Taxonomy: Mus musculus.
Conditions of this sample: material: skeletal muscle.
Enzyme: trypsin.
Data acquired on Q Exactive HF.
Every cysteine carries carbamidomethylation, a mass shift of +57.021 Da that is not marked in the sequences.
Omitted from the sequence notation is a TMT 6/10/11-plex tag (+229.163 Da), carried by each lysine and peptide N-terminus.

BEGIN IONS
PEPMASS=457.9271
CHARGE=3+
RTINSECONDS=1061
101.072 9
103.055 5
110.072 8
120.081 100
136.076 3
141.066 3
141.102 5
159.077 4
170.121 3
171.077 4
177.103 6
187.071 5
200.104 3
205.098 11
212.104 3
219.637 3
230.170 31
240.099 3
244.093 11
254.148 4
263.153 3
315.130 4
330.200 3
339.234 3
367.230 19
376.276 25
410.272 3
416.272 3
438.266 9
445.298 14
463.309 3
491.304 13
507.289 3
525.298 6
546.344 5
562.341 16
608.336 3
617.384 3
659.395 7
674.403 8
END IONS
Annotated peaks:
y1 +K 376.276
y2 +D 491.304
y3 +A 562.341
y4 +P 659.395
y4²⁺ 330.200
b1 +H 367.230
b2 +A 438.266
b2²⁺ 219.637
b3 +S 525.298
b3²⁺ 263.153
b3-H2O 507.289
b3-H2O²⁺ 254.148
b4-H2O 608.336
a1 339.234
a2 410.272
immonium H 110.072
tag ion 230.170
Rank 1: HASTSPADK [very high]
Elemental formula: C53[13C]8H100N14[15N]2O19
Precursor mass error: +2.5 ppm
Precursor neutral mass: 1370.759 Da
Stretches of unproven order: T4-S5